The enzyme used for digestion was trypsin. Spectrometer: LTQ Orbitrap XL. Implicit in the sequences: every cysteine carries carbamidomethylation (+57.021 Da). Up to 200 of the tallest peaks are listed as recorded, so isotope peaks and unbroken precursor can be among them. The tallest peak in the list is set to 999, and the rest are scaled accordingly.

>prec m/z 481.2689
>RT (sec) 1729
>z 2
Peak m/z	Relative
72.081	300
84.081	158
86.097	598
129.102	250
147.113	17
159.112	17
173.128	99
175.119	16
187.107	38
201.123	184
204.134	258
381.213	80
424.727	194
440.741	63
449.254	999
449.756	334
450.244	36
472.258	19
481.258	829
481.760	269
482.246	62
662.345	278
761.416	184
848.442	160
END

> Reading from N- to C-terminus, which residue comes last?
Lysine (K)

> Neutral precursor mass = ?
Neutral mass: 960.523 Da; formula: (m/z − 1.00728) × 2.

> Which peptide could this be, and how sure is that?
LSVSQKDGK 0.99

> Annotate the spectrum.
72.081 imm(V), 84.081 imm(K-NH3), 86.097 imm(L/I), 129.102 y1-H2O, 147.113 y1, 173.128 a2, 187.107 y2-NH3, 201.123 b2, 204.134 y2, 381.213 y7^2, 424.727 y8^2, 472.258 precursor-H2O^2, 662.345 y6, 761.416 y7, 848.442 y8